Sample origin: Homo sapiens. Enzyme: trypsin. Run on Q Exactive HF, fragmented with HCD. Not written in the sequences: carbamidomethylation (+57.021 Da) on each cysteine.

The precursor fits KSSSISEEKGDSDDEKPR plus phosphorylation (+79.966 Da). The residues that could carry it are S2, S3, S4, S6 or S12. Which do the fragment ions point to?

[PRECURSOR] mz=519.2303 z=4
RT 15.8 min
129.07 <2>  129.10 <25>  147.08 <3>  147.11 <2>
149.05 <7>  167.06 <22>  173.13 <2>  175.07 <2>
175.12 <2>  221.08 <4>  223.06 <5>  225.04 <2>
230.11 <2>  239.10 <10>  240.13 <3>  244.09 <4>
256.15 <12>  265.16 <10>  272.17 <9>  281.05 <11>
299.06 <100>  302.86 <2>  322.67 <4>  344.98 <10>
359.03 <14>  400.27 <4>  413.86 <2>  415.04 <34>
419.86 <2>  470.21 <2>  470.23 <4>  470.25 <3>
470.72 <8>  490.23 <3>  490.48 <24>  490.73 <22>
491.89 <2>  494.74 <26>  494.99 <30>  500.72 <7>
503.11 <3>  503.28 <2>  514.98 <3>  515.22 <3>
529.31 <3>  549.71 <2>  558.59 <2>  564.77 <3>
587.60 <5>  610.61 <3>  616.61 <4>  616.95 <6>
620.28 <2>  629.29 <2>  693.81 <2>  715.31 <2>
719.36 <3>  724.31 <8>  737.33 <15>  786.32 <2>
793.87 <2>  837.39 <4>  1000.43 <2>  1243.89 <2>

S12 carries the modification: KSSSISEEKGDS[Phospho]DDEKPR. Looking at y9^2 at 549.71 and b7 at 719.36, the match is with S12, not with S6. Placement on S12 fits y9^2 at 549.71, b7 at 719.36 and y13^2 at 786.32; placement on S4 does not. Modification at S12 explains y9^2 at 549.71, b7 at 719.36 and y13^2 at 786.32; modification at S3 does not.

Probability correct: 99%
Peak labels:
175.12  y1
272.17  y2
400.27  y3
529.31  y4
265.16  y4^2
322.67  y5^2
549.71  y9^2
786.32  y13^2
503.28  b5
719.36  b7
256.15  y4-18^2
1000.43  y9-98
500.72  y9-98^2
564.77  y10-98^2
629.29  y11-98^2
693.81  y12-98^2
737.33  y13-98^2
793.87  y14-98^2
837.39  y15-98^2
724.31  b14-98^2
494.74  precursor-98^4
514.98  precursor-17^4
494.99  precursor-98^4 13C
515.22  precursor-17^4 13C